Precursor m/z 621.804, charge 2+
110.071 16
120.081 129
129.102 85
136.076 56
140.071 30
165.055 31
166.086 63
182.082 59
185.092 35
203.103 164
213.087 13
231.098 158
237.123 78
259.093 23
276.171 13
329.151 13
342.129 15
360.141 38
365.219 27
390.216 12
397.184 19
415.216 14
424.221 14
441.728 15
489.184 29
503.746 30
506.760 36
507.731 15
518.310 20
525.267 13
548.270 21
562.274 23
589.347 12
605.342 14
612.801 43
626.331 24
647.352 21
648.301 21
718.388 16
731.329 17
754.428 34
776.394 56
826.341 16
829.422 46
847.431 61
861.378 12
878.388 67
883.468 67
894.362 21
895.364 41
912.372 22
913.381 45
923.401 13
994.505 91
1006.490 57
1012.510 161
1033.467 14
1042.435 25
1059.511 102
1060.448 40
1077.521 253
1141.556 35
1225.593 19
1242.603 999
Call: TEEEKNFKAF
Est. probability: 0.99
Modifications: none; Formula: C56H83N13O19; Bond coverage: 8 of 9; Protein match: Large ribosomal subunit protein eL13 (RPL13, P26373); Order taken from the database: N6-F7
Marked peaks:
120.08  immonium F
166.09  y1
203.10  a2
213.09  b2-H2O
231.10  b2
237.12  y2
259.09  int. EE
276.17  int. FK
342.13  b3-H2O
360.14  b3
365.22  y3
390.22  int. KNF
489.18  b4
503.75  b8 2+
506.76  y8 2+
518.31  int. KNFK
562.27  y9-H2O 2+
612.80  precursor-H2O 2+
626.33  y5
754.43  y6
878.39  b7
883.47  y7
994.51  y8-H2O
1006.49  b8
1012.51  y8
1059.51  b9-H2O
1077.52  b9
1141.56  y9
1242.60  precursor

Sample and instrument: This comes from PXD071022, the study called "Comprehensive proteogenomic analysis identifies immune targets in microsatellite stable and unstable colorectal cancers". Sample organism: Homo sapiens. Experimental condition: material: primary tumor tissue (colon); clinical group: colorectal signet ring cell carcinoma; extract: HLA class I peptides (W6/32 immunoprecipitation). The peptides were analyzed without enzymatic digestion. Mass spectrometer used: Orbitrap Ascend.